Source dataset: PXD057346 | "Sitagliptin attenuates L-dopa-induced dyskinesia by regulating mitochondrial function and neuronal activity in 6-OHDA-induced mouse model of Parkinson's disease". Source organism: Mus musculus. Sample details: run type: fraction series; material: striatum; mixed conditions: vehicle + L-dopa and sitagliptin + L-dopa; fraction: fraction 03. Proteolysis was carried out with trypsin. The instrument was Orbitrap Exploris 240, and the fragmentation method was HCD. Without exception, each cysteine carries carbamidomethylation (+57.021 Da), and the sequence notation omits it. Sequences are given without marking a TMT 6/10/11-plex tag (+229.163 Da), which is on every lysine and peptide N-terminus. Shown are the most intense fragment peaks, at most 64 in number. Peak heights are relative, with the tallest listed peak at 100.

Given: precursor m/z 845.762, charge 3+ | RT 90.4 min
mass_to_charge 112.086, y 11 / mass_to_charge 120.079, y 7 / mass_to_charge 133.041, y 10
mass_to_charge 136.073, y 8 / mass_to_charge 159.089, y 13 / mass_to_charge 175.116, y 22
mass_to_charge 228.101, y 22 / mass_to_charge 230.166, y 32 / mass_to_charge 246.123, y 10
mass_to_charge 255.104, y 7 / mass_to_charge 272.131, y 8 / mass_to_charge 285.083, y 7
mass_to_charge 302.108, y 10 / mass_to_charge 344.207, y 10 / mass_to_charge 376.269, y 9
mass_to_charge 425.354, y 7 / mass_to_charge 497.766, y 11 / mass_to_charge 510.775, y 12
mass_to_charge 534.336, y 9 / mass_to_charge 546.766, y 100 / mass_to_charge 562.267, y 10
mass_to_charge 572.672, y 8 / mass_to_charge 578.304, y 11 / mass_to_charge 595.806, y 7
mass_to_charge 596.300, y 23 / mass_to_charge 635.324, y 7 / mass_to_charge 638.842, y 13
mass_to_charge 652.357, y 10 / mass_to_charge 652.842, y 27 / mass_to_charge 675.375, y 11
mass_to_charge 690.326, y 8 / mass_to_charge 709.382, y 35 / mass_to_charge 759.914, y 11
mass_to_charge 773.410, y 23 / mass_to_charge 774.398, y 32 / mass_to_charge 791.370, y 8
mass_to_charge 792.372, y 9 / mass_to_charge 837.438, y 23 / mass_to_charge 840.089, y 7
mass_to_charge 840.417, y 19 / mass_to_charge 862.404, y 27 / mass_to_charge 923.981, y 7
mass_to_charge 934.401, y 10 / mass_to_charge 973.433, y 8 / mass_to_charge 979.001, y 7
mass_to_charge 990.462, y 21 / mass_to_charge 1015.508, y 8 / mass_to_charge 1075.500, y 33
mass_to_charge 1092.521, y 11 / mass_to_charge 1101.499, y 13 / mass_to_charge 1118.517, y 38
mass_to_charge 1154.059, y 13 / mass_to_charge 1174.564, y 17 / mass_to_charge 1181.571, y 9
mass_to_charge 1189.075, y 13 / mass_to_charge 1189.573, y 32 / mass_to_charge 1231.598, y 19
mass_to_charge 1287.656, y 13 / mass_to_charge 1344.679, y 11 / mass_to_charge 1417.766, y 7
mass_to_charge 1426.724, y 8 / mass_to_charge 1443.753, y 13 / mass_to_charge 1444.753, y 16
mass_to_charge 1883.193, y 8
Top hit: NYAGRWDVLIQQATQCLNR
Match probability: 0.99
Chemical formula: C107[13C]4H176N33[15N]O32S
Monoisotopic mass: 2534.3015 Da
Matched intensity: 73%
Cleavages seen: 13 of 18
Species: Mus musculus
Peak annotations:
* 175.116 = y1 +R
* 562.267 = y4 +CLN
* 690.326 = y5 +Q
* 791.370 = y6 +T
* 862.404 = y7 +A
* 990.462 = y8 +Q
* 1118.517 = y9 +Q
* 1231.598 = y10 +I
* 1344.679 = y11 +L
* 1443.753 = y12 +V
* 344.207 = b1 +N
* 578.304 = b3 +YA
* 635.324 = b4 +G
* 1092.521 = b7 +RWD
* 546.766 = b7++
* 596.300 = b8++ +V
* 652.842 = b9++ +L
* 1417.766 = b10 +I
* 709.382 = b10++
* 773.410 = b11++ +Q
* 837.438 = b12++ +Q
* 272.131 = y2-NH3
* 973.433 = y8-NH3
* 1101.499 = y9-NH3
* 1426.724 = y12-NH3
* 774.398 = b5-NH3
* 1075.500 = b7-NH3
* 1174.564 = b8-NH3
* 1287.656 = b9-NH3
* 979.001 = b15-NH3++
* 840.089 = prec-NH3+++
* 302.108 = internal WD
* 112.086 = imm. R-NH3
* 133.041 = imm. C(cam)
* 136.073 = imm. Y
* 159.089 = imm. W
* 230.166 = whole tag
* 840.417 = prec-NH3+++ 13C
* 1444.753 = y12 13C